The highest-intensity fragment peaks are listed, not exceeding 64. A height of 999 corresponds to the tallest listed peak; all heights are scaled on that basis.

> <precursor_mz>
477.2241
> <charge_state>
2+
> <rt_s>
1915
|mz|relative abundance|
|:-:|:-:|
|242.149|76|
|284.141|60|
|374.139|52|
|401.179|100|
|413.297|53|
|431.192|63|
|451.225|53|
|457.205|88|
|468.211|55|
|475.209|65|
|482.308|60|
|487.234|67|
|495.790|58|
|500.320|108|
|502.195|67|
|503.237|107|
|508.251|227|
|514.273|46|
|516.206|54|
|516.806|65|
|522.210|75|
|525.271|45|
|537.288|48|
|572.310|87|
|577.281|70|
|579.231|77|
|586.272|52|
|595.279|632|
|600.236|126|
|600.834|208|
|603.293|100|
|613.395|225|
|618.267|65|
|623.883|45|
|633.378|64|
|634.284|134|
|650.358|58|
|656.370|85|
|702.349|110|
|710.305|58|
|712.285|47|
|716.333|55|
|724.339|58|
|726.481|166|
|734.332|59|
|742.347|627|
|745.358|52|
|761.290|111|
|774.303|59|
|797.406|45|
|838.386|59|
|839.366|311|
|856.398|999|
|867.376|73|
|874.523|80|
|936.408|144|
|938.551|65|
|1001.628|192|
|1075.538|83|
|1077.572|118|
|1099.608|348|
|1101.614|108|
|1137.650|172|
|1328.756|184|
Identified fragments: 451.225 [y3]; 468.211 [p-H2O^2]; 508.251 [y4]; 577.281 [y5-H2O]; 595.279 [y5]; 600.236 [b6-NH3]; 724.339 [y6-H2O]; 742.347 [y6]; 838.386 [y7-H2O]; 839.366 [y7-NH3]; 856.398 [y7]
Proposed peptide: PNFSGNW[+3.9949]K (0.90)
Modified residues: oxidation to kynurenine on W7
Calculated mass: 952.4403 Da
Error: -6.9 ppm
Intensity explained: 40%
Bonds covered: 5 of 7
Observed mass: 952.434 Da
Residues the ladder does not order: N6-K8

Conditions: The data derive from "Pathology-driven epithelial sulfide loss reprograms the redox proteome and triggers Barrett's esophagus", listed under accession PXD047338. The material is from Homo sapiens. Conditions of this sample: material: esophageal biopsy. Protein cleavage by trypsin. Instrument of acquisition: timsTOF Pro 2.